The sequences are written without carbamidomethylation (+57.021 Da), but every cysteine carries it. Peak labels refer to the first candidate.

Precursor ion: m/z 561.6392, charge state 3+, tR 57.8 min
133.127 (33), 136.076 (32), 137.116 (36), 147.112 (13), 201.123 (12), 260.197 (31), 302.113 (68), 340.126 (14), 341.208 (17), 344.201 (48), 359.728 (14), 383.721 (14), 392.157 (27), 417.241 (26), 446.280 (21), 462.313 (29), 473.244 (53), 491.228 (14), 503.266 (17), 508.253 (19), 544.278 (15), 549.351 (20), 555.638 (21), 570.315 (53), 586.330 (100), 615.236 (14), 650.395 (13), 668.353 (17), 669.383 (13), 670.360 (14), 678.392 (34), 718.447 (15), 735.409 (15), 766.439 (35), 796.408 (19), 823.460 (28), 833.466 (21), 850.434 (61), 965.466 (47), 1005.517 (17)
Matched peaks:
344.201	y2
473.244	y3
586.330	y4
718.447	y5
359.728	y5^2+
833.466	y6
417.241	y6^2+
1005.517	y8
503.266	y8^2+
462.313	b4
549.351	b5
678.392	b6
735.409	b7
850.434	b8
965.466	b9
670.360	b12^2+
650.395	a6
555.638	p-H2O^3+
201.123	int. SI
136.076	imm. Y
Assignment: R[+6.0201]VSISEGDDK[+4.0251]IEYR[+6.0201] [99%]
Mods: a heavy SILAC label on R1, a SILAC label on K10 and a heavy SILAC label on R14 | Theoretical neutral mass: 1681.8976 Da | Precursor error: -1.1 ppm | Bonds covered: 9 of 13 | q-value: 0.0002 | Species: Homo sapiens | Neutral mass: 1681.896 Da

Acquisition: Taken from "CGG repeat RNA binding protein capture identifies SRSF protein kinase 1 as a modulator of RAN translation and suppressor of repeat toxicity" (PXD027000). The sample is from Homo sapiens. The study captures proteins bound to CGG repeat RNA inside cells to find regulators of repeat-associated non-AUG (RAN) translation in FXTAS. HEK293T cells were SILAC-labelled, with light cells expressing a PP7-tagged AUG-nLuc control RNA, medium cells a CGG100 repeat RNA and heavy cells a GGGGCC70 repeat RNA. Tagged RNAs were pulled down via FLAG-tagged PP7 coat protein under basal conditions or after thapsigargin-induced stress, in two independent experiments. Conditions of this sample: strain: HEK293T; material: cells; extract: FLAG pull-down of PP7-tagged RNA. The proteins had been digested by trypsin. Instrument: Orbitrap Fusion, HCD.